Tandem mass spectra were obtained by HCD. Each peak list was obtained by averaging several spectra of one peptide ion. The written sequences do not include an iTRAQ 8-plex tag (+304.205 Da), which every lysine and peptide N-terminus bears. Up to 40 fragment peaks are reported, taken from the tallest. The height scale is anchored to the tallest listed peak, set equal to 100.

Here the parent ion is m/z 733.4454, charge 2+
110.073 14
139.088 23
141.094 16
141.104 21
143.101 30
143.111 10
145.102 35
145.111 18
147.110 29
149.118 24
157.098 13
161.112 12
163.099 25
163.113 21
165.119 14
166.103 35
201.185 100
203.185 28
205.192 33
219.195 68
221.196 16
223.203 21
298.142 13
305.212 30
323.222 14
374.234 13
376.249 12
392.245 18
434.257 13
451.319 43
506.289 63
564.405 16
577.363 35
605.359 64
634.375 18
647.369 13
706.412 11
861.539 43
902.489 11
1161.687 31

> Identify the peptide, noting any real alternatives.
- SNVPAELK: 0.99

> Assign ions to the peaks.
int PAE 298.142; tag ion 305.212; y4-NH3++ 374.234; b1 392.245; y1 451.319; b2 506.289; y2 564.405; a3 577.363; b3 605.359; y5 861.539; b6 902.489

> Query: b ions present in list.
b1, b2, b3 and b6.